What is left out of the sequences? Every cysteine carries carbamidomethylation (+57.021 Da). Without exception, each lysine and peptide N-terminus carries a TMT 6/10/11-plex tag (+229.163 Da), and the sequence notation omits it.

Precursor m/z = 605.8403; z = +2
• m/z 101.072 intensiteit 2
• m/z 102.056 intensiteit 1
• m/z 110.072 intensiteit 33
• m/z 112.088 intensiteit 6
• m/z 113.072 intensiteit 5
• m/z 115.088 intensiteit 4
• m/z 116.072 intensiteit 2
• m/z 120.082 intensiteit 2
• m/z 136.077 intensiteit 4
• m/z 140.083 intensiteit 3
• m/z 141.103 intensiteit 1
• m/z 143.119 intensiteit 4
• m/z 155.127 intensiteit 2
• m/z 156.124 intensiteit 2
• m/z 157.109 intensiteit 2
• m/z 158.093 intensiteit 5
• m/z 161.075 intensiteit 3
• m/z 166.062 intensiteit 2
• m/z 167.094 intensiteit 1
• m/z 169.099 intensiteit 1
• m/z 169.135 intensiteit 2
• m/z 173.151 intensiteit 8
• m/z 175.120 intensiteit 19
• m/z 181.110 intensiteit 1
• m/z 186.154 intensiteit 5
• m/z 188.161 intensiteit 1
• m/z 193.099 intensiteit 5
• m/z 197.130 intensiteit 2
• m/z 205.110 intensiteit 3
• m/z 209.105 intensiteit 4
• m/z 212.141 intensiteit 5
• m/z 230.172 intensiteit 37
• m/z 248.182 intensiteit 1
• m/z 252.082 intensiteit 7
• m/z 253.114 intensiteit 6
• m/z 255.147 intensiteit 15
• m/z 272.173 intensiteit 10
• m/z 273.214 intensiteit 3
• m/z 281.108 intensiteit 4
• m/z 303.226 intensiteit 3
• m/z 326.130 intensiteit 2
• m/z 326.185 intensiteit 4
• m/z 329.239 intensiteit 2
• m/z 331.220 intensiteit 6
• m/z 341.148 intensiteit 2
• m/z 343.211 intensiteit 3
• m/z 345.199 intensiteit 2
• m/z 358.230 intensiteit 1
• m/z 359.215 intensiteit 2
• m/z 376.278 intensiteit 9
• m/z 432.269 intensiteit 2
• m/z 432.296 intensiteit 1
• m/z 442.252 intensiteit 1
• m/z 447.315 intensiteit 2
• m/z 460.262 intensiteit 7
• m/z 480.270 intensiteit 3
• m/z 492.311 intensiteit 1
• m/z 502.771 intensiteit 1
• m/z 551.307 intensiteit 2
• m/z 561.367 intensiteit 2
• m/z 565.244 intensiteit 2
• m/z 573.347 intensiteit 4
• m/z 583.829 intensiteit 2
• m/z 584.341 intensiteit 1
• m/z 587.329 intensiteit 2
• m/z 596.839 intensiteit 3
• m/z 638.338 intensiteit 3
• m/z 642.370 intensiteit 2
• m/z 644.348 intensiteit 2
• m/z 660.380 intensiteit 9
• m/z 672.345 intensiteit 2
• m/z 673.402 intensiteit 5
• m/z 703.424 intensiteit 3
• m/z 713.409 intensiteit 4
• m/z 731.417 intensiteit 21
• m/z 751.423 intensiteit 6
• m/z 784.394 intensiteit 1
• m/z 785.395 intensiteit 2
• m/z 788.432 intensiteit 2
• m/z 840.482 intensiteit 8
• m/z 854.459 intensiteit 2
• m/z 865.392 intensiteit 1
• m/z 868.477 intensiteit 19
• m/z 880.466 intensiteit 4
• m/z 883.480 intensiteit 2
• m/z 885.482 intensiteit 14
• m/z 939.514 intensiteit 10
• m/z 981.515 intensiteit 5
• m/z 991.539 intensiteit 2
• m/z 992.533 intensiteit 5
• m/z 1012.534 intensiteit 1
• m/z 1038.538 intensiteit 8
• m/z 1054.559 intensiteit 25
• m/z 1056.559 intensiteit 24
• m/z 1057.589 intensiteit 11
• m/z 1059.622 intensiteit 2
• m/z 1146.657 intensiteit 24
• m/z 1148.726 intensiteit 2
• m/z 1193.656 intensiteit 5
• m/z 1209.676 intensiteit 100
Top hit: TELSAHAPR
Assignment confidence: 99%
Calculated monoisotopic mass: 1209.6669 Da
Error: -0.7 ppm
Matched intensity: 40%
Bonds covered: 8 of 8
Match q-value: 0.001
Protein: Polyribonucleotide nucleotidyltransferase (pnp, Q0KCT4)
Location: 548-556
Protein's organism: Cupriavidus necator
Neutral mass: 1209.666 Da
Peak labels: [(230.172, "cleaved tag"), (110.072, "immonium H"), (731.417, "b5"), (175.120, "y1"), (868.477, "b6"), (255.147, "y2-NH3"), (272.173, "y2"), (939.514, "b7"), (660.380, "b4"), (840.482, "a6"), (460.262, "b2"), (751.423, "y7"), (331.220, "b1"), (112.088, "immonium R-NH3"), (158.093, "y1-NH3"), (713.409, "b5-H2O"), (880.466, "y8"), (573.347, "b3"), (326.185, "y3-NH3"), (596.839, "p-H2O(2+)"), (343.211, "y3"), (638.338, "y6"), (480.270, "y4"), (703.424, "a5"), (303.226, "a1"), (432.269, "a2"), (642.370, "b4-H2O"), (551.307, "y5"), (157.109, "y1-H2O"), (102.056, "immonium E"), (442.252, "b2-H2O")]

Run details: Material from Cupriavidus necator H16 was analysed. Sample conditions: strain: H16; material: cells. Digestion was done with trypsin. Measurements were performed with Q Exactive as the instrument. Peaks come from MaxQuant's processed lists, in which most multiply charged fragments are given as 1+.